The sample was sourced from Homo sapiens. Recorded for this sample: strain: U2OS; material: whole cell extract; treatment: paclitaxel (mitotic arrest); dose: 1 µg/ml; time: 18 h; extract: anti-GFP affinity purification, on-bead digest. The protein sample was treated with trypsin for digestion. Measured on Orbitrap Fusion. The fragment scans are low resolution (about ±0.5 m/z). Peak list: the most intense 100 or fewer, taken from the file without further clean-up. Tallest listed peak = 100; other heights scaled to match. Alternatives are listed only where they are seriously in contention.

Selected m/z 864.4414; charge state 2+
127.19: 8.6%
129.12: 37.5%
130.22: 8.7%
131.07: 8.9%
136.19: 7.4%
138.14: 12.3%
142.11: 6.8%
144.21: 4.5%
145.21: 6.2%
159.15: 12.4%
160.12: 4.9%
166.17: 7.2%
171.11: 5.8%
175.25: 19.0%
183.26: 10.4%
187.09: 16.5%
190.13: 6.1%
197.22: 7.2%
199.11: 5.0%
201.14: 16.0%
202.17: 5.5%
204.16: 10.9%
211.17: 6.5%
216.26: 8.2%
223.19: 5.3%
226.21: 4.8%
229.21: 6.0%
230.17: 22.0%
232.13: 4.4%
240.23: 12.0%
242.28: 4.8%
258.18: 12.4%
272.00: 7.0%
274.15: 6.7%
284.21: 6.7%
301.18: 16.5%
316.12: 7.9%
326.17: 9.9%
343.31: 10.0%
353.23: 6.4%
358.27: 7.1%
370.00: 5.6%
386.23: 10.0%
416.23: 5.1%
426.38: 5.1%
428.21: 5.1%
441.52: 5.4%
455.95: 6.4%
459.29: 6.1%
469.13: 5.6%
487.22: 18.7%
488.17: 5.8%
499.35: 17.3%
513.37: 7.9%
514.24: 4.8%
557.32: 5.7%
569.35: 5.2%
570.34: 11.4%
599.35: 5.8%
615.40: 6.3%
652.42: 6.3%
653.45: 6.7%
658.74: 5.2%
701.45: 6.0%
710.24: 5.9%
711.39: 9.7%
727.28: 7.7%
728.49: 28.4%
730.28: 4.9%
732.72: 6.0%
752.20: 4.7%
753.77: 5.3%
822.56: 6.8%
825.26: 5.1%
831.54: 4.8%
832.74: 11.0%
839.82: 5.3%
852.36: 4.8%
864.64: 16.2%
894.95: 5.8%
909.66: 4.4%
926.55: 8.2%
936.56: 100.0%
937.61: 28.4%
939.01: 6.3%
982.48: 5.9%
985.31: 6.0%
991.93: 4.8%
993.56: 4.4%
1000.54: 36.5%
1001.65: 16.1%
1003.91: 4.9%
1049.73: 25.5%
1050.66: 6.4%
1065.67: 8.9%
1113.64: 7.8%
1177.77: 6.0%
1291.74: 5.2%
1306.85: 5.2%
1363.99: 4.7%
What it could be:
1. NDAGEKLPSVM[Oxidation]AGVPAR | probable
Calculated monoisotopic mass: 1726.8672 Da
Intensity explained: 29%
Cleavages seen: 10 of 16
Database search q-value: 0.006
Protein: WD repeat-containing protein 62 (WDR62, O43379)
Position in protein: 12-28
Measured neutral mass: 1726.868 Da
Assignments: 175.25 y1; 229.21 y2-NH3; 230.17 b2; 284.21 b3-NH3; 301.18 b3; 326.17 y3-NH3; 343.31 y3; 358.27 b4; 459.29 a5; 469.13 b5-H2O; 487.22 b5; 488.17 b5 13C; 499.35 y5; 557.32 y11^2+; 570.34 y6; 615.40 b6; 711.39 b7-NH3; 728.49 b7; 982.48 y10-H2O; 993.56 b10-H2O; 1000.54 y10; 1001.65 y10 13C; 1113.64 y11